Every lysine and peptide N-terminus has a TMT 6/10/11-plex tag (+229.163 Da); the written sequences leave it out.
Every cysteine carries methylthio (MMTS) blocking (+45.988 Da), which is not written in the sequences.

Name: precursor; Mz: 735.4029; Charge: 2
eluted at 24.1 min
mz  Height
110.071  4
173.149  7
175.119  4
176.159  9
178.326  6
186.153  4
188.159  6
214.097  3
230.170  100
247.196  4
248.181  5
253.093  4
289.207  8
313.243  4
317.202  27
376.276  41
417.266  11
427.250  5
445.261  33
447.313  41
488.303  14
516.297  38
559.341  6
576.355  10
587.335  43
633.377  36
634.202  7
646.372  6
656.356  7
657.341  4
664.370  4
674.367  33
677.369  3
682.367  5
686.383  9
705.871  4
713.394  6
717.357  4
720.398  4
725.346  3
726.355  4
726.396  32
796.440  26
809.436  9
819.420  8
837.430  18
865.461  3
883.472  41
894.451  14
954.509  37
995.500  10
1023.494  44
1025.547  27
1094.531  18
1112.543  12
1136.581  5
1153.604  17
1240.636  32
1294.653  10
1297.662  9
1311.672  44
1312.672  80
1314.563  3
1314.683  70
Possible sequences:
* SQAASYGEAK [0.99]
Modifications: only the fixed ones
Chemical formula: C58[13C]8H106N14[15N]2O21
Calculated monoisotopic mass: 1468.7928 Da
Mass error: -1.0 ppm
Share of listed intensity explained: 68%
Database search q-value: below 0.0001
Protein match: Myomesin 2 (Myom2, Q14BI5)
Residues: 91-100
Taxon: Mus musculus
Stretches of unproven order: none
What each peak is: whole tag 230.17, a1 289.21, b1 317.20, y1 376.28, a2 417.27, b2-18 427.25, b2 445.26, y2 447.31, a3 488.30, b3 516.30, a4 559.34, y3 576.36, b4 587.34, y4 633.38, a5 646.37, b5-18 656.36, b5-17 657.34, b5 674.37, prec-18(2+) 726.40, y5 796.44, a6 809.44, b6-18 819.42, b6 837.43, y6-18 865.46, y6 883.47, b7 894.45, y7 954.51, a8 995.50, b8 1023.49, y8 1025.55, b9 1094.53, y9-17 1136.58, y9 1153.60

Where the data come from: Taxon: Mus musculus. The sample: strain: C57BL/6J; material: quadriceps muscle; extract: TiO2 phosphopeptide enrichment (acetyl-lysine flow-through); sex: female; mixed groups: young, aged, aged + Corylin, pooled reference. Digestion protease: trypsin. Instrument for these spectra: Orbitrap Fusion Lumos.